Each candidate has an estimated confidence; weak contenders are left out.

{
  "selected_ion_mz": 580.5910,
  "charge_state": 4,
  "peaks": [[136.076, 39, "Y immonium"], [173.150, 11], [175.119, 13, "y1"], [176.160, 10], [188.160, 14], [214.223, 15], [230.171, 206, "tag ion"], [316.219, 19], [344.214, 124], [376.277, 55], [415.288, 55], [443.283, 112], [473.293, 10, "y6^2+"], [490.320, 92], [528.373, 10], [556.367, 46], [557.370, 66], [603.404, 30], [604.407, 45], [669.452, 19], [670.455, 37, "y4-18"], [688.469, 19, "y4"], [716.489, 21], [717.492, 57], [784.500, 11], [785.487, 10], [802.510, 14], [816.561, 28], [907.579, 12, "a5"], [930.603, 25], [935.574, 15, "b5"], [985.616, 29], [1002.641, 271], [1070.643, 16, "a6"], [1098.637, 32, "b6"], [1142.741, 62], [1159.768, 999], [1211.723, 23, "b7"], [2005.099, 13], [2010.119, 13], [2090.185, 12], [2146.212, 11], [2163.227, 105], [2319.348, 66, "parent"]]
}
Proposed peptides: {"[TMT6plex]-SGK[TMT6plex]GFYIYQEGVK[TMT6plex]R": 0.90}
Monoisotopic mass: 2318.3355 Da
Precursor mass error: -0.3 ppm
Intensity explained: 17%
Bonds covered: 6 of 13
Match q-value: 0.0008
Protein: Trifunctional enzyme subunit alpha, mitochondrial (HADHA, P40939)
Taxon: Homo sapiens

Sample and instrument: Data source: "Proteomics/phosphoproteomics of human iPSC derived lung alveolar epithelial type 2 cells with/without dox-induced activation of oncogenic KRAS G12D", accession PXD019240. The specimen is from Homo sapiens. Sample conditions: strain: iPSC line with NKX2-1 GFP and SFTPC tdTomato reporters; material: iPSC-derived alveolar epithelial type 2 cells; genotype: doxycycline-inducible KRAS G12D in AAVS1; extract: whole proteome; tmt mix: doxycycline vs vehicle. Proteolysis: trypsin. Measured on Q Exactive HF-X. Where isotope peaks gave a fragment's charge, it was converted to its singly charged m/z.